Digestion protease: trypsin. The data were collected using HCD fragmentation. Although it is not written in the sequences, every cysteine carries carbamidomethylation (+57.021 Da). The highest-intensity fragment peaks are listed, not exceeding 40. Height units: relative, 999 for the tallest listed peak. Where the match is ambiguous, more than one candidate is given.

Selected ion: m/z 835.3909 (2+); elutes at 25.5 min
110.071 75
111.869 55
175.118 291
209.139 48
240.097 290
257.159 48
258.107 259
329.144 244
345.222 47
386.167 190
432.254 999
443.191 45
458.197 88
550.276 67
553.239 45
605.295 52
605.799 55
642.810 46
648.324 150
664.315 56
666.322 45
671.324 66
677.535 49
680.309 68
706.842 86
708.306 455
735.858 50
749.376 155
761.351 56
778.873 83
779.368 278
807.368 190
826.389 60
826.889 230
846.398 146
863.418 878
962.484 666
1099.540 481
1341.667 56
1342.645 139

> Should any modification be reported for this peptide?
Yes. The peptide carries the following: acetylation on the N-terminus.

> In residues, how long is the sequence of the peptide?
A total of 17 residues.

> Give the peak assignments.
y1 +R (175.118), y3 +AV (345.222), y4 +S (432.254), y6 +TD (648.324), y7 +T (749.376), y8 +N (863.418), y9 +V (962.484), y10 +H (1099.540), y10++ (550.276), y12++ +GQ (642.810), y13 +G (1341.667), y13++ (671.324), y14++ +A (706.842), y16++ +SG (778.873), b3 +(ac)-ASG (258.107), b4 +A (329.144), b5 +G (386.167), b6 +G (443.191), b8 +QH (708.306), b9 +V (807.368), y2-NH3 (257.159), y8-NH3 (846.398), y11-H2O++ (605.295), y11-NH3++ (605.799), b3-H2O (240.097), b7-H2O (553.239), a8 (680.309), parent-H2O++ (826.389), parent-NH3++ (826.889), imm H (110.071)

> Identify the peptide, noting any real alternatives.
(ac)-ASGAGGQHVNTTDSAVR
Conf.: 99%

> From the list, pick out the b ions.
b3, b4, b5, b6, b8 and b9.